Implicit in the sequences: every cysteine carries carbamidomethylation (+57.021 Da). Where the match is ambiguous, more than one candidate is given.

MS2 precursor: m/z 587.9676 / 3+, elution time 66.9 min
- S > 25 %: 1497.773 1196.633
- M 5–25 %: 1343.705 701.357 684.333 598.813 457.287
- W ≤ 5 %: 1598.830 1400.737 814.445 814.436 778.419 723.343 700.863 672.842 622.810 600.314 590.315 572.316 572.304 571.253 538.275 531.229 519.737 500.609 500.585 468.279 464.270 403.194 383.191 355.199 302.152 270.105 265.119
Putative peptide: YTPGFPGDLIEDGPKR (confidence 0.99)
Chemical formula: C80H120N20O25
Error: +4.3 ppm
Intensity explained: 88%
Bonds covered: 10 of 15
Protein match: Virion protein (A0A6M4B7P5)
Residues: 10-25
Order taken from the database: P6-D8, G13-R16
Peaks accounted for: 457.287: y4, 572.316: y5, 701.357: y6, 814.445: y7, 464.270: y8^2, 1196.633: y11, 598.813: y11^2, 1343.705: y12, 1400.737: y13, 700.863: y13^2, 1497.773: y14, 1598.830: y15, 265.119: b2, 684.333: y6-17, 590.315: y11-17^2, 302.152: int PGF, 383.191: int PGDL, 571.253: int PGFPGD

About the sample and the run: The proteins were cleaved with trypsin. Mass spectrometer: timsTOF HT.